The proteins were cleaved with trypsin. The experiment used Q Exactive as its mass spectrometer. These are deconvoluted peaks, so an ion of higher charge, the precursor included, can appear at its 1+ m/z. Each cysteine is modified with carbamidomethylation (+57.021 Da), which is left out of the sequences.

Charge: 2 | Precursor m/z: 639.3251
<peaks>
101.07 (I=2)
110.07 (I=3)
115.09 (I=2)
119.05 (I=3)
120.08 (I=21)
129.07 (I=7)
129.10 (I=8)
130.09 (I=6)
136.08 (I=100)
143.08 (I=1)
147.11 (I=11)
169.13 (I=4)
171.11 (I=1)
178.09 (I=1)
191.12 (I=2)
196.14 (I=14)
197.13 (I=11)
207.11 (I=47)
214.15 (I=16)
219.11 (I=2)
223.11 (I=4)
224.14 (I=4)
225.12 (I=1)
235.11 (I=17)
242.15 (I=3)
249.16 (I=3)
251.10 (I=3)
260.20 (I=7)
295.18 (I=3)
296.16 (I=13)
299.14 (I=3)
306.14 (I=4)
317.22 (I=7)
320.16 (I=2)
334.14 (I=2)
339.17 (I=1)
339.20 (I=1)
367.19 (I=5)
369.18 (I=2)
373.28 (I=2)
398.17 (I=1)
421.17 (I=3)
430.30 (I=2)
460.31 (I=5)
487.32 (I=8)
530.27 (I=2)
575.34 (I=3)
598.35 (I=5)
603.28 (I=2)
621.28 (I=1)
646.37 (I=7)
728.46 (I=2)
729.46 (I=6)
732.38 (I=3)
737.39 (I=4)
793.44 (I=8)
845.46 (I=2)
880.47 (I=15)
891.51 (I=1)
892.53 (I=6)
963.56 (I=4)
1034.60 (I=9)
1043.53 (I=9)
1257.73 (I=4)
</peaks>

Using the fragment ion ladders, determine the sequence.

A neutral mass of 1276.636 Da follows from the precursor at m/z 639.3251 with charge 2+.

y series from the C-terminal end, starting value H2O + H+ (19.018):
y1 147.11: +128.09 = K
y2 260.20: +113.09 = L/I
y3 373.28: +113.08 = L/I
y4 460.31: +87.03 = S
y5 575.34: +115.03 = D
y6 646.37: +71.03 = A
y7 793.44: +147.07 = F
y8 880.47: +87.03 = S
y9 1043.53: +163.06 = Y
Last y -> MH+ (whole peptide): 234.11 = perhaps A + Y, or F + S, or H + P (order unknown)

From the N-terminus, the b series, with one proton (1.007) as its origin:
b2 235.11: +234.10 = perhaps A + Y, or F + S, or H + P (order unknown)
b3 398.17: +163.06 = Y

From these steps alone: [234.10 Da]YSFADSLLK. Each L may be isoleucine.

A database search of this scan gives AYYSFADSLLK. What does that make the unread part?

The gap of 234.10 is AY, calculated 234.100.
Whole peptide: calculated 1276.634 Da, measured 1276.636.

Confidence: confident
Fragment assignments:
| m/z | ion |
|---|---|
| 120.08 | imm F |
| 129.10 | y1-H2O |
| 130.09 | y1-NH3 |
| 136.08 | imm Y |
| 147.11 | y1 |
| 191.12 | FA-CO internal |
| 207.11 | a2 |
| 219.11 | FA internal |
| 223.11 | YS-CO internal |
| 235.11 | b2 |
| 251.10 | YS internal |
| 260.20 | y2 |
| 306.14 | SFA internal |
| 334.14 | FAD internal |
| 373.28 | y3 |
| 398.17 | b3 |
| 421.17 | SFAD internal |
| 460.31 | y4 |
| 575.34 | y5 |
| 646.37 | y6 |
| 793.44 | y7 |
| 880.47 | y8 |
| 1043.53 | y9 |